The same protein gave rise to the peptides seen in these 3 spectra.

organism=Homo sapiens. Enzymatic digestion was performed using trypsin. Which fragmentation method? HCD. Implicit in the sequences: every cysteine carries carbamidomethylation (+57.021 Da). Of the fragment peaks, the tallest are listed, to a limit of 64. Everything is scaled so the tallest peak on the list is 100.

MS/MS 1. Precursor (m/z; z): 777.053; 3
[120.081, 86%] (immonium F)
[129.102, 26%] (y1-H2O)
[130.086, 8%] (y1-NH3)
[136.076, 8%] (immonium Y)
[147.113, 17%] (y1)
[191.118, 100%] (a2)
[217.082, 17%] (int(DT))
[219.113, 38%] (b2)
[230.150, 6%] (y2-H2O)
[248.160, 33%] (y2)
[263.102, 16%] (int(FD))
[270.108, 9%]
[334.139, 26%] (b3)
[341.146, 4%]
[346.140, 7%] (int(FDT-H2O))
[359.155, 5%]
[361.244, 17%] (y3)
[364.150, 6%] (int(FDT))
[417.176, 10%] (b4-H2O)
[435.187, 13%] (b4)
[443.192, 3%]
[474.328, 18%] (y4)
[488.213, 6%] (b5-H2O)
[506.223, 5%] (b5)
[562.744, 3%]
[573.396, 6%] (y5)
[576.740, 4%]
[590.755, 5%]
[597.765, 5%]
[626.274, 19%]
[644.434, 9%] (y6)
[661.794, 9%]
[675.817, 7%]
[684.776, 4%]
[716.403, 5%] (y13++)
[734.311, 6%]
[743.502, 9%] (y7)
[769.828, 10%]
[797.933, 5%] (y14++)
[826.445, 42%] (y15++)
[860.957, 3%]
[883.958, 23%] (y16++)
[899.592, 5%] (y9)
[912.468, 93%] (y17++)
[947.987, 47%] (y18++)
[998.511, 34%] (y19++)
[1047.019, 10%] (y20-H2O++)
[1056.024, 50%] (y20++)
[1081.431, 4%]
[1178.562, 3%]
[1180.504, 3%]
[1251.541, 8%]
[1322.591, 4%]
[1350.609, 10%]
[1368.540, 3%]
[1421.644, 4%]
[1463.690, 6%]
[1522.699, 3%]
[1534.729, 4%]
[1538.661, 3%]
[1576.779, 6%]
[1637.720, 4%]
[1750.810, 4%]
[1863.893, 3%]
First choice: AFDTAGN(deam)GYCRSEGVVAVLLTK (prob. 0.99)

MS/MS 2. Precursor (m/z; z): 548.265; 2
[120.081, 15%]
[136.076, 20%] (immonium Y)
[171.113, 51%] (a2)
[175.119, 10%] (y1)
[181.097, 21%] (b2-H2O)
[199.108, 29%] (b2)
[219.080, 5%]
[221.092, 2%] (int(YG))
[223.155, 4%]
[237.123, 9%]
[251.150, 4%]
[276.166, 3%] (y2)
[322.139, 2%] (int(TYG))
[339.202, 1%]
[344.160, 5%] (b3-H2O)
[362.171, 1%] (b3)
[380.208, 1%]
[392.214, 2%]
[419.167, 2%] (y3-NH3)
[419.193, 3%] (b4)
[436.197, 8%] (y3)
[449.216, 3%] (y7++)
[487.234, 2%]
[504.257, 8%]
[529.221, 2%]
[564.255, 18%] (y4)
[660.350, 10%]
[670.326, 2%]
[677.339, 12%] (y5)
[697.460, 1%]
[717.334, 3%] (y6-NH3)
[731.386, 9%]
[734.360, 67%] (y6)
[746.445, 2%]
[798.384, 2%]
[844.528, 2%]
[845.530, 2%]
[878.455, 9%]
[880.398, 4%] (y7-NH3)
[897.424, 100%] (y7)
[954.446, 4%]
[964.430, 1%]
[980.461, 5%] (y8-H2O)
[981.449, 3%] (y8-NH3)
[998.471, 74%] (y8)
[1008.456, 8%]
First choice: PTYGLQCTR (prob. 0.99)

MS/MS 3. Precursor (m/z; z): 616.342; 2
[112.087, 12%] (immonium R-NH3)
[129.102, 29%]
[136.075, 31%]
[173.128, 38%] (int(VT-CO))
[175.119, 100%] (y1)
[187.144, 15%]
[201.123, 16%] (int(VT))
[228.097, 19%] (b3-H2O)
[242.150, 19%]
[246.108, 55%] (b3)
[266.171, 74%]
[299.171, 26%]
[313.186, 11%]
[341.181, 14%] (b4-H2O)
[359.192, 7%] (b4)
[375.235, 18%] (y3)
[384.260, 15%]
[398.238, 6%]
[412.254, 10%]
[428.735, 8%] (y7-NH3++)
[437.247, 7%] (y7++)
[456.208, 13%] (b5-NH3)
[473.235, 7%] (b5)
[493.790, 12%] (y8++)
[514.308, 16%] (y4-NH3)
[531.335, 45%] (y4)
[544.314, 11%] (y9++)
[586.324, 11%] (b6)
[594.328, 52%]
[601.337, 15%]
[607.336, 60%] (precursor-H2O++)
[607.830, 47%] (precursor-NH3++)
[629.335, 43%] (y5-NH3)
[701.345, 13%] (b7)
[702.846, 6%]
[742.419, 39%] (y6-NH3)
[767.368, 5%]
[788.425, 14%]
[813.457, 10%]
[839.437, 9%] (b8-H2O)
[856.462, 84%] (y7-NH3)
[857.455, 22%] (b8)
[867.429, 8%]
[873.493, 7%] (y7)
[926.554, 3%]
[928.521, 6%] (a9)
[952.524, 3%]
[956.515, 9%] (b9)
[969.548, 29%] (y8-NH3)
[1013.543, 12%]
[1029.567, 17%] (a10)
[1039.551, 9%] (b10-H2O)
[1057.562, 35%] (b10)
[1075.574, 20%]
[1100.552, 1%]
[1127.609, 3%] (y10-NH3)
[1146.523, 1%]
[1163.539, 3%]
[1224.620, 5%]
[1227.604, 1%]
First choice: SGTLNLDRVTR (prob. 0.99)

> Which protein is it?
Fatty acid synthase (FASN, P49327).